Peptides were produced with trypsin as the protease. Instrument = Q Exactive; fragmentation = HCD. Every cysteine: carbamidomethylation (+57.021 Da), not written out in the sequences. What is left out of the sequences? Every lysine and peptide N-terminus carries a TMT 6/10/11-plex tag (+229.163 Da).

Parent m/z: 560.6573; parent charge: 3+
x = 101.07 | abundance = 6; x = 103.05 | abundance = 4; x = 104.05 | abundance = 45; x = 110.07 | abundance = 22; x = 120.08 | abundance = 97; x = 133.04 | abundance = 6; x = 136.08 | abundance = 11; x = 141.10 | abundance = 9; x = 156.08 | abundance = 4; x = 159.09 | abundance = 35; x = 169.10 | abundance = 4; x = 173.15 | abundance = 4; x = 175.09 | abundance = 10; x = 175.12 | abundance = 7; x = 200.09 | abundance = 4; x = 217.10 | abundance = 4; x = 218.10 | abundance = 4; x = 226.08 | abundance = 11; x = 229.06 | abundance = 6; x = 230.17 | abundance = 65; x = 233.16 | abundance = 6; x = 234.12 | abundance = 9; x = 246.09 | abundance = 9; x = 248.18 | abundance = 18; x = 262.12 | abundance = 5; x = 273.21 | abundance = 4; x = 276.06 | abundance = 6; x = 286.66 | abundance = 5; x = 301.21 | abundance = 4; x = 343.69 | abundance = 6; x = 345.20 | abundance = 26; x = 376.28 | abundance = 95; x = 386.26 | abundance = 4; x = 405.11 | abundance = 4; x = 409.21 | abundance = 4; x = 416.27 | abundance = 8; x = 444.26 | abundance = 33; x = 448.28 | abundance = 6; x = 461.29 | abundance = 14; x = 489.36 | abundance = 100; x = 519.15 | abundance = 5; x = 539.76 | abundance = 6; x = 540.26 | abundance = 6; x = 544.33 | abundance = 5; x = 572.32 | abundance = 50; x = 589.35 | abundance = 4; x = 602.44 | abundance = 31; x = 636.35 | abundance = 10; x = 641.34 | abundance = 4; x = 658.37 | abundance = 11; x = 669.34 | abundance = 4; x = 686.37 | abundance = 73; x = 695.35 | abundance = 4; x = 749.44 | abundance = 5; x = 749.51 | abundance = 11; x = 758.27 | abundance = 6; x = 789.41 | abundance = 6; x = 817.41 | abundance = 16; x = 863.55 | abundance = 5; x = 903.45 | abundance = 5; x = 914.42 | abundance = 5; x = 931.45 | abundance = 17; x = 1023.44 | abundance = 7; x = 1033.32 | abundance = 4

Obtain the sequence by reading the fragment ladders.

With m/z 560.6573 and charge 3+, the precursor has a neutral mass of 1678.950 Da.

y series read C-terminus first; origin at water plus a proton (19.018):
y1 376.28: +357.26 = K(+229.16)
y2 489.36: +113.08 = L/I
y3 602.44: +113.08 = L/I
y4 749.51: +147.07 = F
y5 863.55: +114.04 = N
How far from the last y ion to MH+? 816.41 = an unassigned stretch

Series: b; read from: N-terminus; start: a proton (1.007):
b1 345.20: +344.19 = D with the terminal +229.16
b2 444.26: +99.06 = V
b3 572.32: +128.06 = Q
b4 686.37: +114.05 = N
b5 817.41: +131.04 = M
b6 931.45: +114.04 = N

The peptide comes out as DVQNMNFLLK, calculated mass 1678.948 Da. The mass differences alone cannot distinguish L from I.

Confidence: 99%
Peak labels: imm. Q at 101.07, imm. M at 104.05, imm. F at 120.08, internal-NM-28 at 218.10, tag ion at 230.17, internal-NF-28 at 234.12, internal-NM at 246.09, internal-NF at 262.12, b1 at 345.20, y1 at 376.28, a2 at 416.27, b2 at 444.26, y2 at 489.36, a3 at 544.33, b3 at 572.32, y3 at 602.44, a4 at 658.37, b4-17 at 669.34, b4 at 686.37, y4 at 749.51, a5 at 789.41, b5 at 817.41, y5 at 863.55, a6 at 903.45, b6-17 at 914.42, b6 at 931.45